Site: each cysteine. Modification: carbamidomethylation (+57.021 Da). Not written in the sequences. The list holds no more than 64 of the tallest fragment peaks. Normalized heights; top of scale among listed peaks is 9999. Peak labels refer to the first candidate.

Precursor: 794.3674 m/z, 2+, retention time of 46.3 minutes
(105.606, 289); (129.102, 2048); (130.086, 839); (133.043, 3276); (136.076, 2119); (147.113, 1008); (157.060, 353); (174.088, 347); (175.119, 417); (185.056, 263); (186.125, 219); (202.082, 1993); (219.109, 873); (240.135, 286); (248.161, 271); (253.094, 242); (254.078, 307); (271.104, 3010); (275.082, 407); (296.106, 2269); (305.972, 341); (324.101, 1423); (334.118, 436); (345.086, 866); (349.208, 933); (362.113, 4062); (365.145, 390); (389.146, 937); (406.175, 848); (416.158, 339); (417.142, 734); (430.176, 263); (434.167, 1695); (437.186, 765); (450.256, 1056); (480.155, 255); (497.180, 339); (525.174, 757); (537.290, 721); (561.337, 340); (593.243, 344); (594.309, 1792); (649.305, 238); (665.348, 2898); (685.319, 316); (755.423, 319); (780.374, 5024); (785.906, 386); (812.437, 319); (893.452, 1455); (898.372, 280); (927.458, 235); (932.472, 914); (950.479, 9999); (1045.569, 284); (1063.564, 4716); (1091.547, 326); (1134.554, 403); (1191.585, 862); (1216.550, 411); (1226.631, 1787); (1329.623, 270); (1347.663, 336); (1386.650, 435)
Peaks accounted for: 147.113 (y1 +K), 248.161 (y2 +T), 349.208 (y3 +T), 450.256 (y4 +T), 537.290 (y5 +S), 594.309 (y6 +G), 665.348 (y7 +A), 780.374 (y8 +D), 893.452 (y9 +I), 950.479 (y10 +G), 1063.564 (y11 +L), 1226.631 (y12 +Y), 1386.650 (y13 +C), 202.082 (b2 +SN), 362.113 (b3 +C), 525.174 (b4 +Y), 129.102 (y1-18), 130.086 (y1-17), 932.472 (y10-18), 685.319 (y13-17^2+), 185.056 (b2-17), 345.086 (b3-17), 174.088 (a2), 334.118 (a3), 497.180 (a4), 275.082 (NC internal), 296.106 (CY-28 internal), 324.101 (CY internal), 437.186 (CYL internal), 133.043 (imm C(cam)), 136.076 (imm Y)
Proposed peptide: SNCYLGIDAGSTTTK
ID confidence: very high, 99%
Modified residues: only the fixed ones
Elemental formula: C65H106N18O26S
Explained intensity: 76%
Bond coverage: 13 of 14
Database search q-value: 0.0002

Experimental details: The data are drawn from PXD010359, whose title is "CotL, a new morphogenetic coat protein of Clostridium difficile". Taxon: Clostridioides difficile 630. Sample details: strain: 630; material: spores; extract: total spore proteins, urea 8 M. The proteins were cleaved with trypsin. Note that the data were acquired on Q Exactive HF with HCD fragmentation.